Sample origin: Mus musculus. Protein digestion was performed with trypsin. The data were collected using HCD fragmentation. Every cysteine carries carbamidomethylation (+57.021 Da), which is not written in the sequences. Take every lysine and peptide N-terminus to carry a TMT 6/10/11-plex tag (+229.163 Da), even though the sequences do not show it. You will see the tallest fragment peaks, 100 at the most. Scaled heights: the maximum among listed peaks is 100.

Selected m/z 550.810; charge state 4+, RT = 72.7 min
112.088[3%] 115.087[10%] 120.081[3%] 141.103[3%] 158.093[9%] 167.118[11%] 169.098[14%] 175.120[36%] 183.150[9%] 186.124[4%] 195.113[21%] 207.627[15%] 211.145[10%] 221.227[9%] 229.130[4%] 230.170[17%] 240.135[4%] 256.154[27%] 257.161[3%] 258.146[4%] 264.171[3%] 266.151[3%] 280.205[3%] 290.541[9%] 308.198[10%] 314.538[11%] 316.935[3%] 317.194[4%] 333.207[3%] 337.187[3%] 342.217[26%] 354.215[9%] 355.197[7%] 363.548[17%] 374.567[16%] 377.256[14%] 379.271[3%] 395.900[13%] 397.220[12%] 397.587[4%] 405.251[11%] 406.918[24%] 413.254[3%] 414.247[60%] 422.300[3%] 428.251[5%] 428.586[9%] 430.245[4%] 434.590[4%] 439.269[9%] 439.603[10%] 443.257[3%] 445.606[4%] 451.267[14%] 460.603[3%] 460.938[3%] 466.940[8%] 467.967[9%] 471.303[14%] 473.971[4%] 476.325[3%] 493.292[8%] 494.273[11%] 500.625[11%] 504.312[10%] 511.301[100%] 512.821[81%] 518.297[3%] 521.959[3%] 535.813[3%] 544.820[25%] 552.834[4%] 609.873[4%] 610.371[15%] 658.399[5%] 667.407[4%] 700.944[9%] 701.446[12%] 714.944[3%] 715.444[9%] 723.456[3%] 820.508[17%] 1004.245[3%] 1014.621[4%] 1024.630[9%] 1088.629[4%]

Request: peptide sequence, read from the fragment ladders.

The neutral mass calculated from the precursor m/z 550.810 and charge 4+ is 2199.211 Da.

y ions in order from the C-terminus, measured from water plus a proton (19.018):
y1 175.120: +156.102 = R
y3 317.194: +142.074 = possibly A + A
y4 414.247: +97.053 = P
y5 511.301: +97.054 = P
y6 610.371: +99.070 = V
y7 723.456: +113.085 = L/I
y8 820.508: +97.052 = P
y10 1014.621: +194.113 = possibly P + P
Remaining mass between the last y ion and MH+: 1185.60 = a gap, left open

These singly charged ions give only part of the sequence: (1185.60 Da)(194.113 Da)PLVPP(142.074 Da)R. Read L as L or I.

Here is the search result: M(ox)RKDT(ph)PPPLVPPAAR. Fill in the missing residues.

- (tmt)-M(ox)RK(tmt)DT(ph): calculated 1185.598, observed 1185.60
- PP: calculated 194.106, observed 194.113
- AA: calculated 142.074, observed 142.074
Peptide mass: 2199.200 Da (calculated).

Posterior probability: 99%
What each peak is: 511.301 -> y(5)+; 414.247 -> y(4)+; 175.120 -> y(1)+; 256.154 -> y(5)++; 544.820 -> b(5)-H3PO4++; 820.508 -> y(8)+; 230.170 -> cleaved tag; 207.627 -> y(4)++; 610.371 -> y(6)+; 397.220 -> y(4)-NH3+; 405.251 -> int. PPPL; 494.273 -> y(5)-NH3+; 308.198 -> int. PPL; 158.093 -> y(1)-NH3+; 240.135 -> int. PAA; 317.194 -> y(3)+; 1088.629 -> b(5)-H3PO4+; 229.130 -> y(2)-NH3+; 1014.621 -> y(10)+; 112.088 -> imm R-NH3; 337.187 -> int. PPAA; 723.456 -> y(7)+; 266.151 -> int. PPA